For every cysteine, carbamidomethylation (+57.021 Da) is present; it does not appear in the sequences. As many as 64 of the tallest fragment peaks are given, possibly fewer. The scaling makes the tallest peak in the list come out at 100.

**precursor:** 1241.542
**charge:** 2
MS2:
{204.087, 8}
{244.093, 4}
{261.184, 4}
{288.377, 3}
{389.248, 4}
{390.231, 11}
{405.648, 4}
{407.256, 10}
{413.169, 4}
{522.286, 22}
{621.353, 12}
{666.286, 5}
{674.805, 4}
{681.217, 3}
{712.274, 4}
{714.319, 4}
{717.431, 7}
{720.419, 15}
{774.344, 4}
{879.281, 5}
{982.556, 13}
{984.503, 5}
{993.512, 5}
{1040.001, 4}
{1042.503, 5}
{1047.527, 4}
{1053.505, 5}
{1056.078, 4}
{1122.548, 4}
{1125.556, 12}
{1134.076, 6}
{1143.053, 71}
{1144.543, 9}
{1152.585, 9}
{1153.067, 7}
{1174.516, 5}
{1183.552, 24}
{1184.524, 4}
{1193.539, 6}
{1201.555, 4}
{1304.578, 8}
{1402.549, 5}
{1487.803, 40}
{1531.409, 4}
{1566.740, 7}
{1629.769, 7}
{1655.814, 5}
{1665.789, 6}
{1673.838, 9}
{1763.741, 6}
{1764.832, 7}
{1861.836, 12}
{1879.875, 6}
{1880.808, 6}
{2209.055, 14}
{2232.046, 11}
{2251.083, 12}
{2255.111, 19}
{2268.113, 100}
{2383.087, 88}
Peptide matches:
  S[Phospho]SGSGSS[Phospho]VADER[Label:13C(6)]VDYVVVDQQK[Label:2H(4)] 25%
  S[Phospho]SGSGS[Phospho]SVADER[Label:13C(6)]VDYVVVDQQK[Label:2H(4)] 25%
  SSGS[Phospho]GSS[Phospho]VADER[Label:13C(6)]VDYVVVDQQK[Label:2H(4)] 10%
  SS[Phospho]GSGSS[Phospho]VADER[Label:13C(6)]VDYVVVDQQK[Label:2H(4)] 10%
What each peak is for the leading candidate:
- 1487.803: y(12)
- 522.286: y(4)
- 720.419: y(6)
- 982.556: y(8)
- 621.353: y(5)
- 390.231: y(3)-NH3
- 407.256: y(3)
- 1763.741: b(17)-H3PO4
- 1042.503: y(18)²⁺
- 1402.549: b(14)-H3PO4
- 993.512: y(18)-H3PO4²⁺
- 389.248: y(3)-H2O
- 261.184: y(2)-H2O

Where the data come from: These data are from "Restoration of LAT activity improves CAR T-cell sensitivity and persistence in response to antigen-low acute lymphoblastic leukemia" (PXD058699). The sample was prepared from Homo sapiens. Digestion of the proteins employed trypsin. For these measurements the instrument was Q Exactive HF-X. The peak lists were processed by MaxQuant, which moves fragments of known charge to their 1+ m/z.